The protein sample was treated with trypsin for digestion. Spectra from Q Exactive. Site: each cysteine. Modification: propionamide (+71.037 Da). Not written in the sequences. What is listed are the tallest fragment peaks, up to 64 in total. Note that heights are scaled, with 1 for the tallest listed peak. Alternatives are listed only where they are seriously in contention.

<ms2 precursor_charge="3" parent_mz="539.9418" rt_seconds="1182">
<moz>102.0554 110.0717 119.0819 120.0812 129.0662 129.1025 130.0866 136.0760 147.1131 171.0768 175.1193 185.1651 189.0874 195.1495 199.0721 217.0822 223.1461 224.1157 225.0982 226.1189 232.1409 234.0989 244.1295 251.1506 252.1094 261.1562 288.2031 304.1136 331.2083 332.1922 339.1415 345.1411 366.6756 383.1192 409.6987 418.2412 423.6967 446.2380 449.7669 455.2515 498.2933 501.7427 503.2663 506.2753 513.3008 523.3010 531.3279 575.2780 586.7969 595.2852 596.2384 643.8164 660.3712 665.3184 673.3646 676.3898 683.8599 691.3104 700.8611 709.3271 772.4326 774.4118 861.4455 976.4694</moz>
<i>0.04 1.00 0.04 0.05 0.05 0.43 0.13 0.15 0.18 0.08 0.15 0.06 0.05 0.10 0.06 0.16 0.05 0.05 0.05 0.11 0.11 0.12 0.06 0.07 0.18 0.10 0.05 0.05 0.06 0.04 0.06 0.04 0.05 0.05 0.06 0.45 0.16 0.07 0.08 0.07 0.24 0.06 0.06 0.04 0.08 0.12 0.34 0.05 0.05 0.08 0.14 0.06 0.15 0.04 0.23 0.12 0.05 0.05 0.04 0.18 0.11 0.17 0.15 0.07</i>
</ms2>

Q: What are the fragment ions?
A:
* 102.06 = immonium E
* 110.07 = immonium H
* 129.07 = GA internal
* 129.10 = y1-H2O
* 130.09 = y1-NH3
* 147.11 = y1
* 224.12 = a3
* 225.10 = b6-H2O(2+)
* 244.13 = y2-NH3
* 251.15 = IH internal
* 252.11 = b3
* 261.16 = y2
* 332.19 = y3
* 339.14 = b4
* 345.14 = SGAE internal
* 423.70 = b9(2+)
* 446.24 = y4
* 455.25 = y9(2+)
* 501.74 = b11(2+)
* 586.80 = b13(2+)
* 596.24 = b7
* 643.82 = b14(2+)
* 673.36 = y7
* 683.86 = y14(2+)
* 691.31 = b8-H2O
* 709.33 = b8
* 772.43 = y8

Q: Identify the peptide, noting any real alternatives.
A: GGHSGAEIHVGLGNANK
Confidence: 99%

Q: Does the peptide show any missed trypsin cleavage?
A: No.

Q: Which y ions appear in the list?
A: y1, y2, y3, y4, y7, y8, y9 and y14.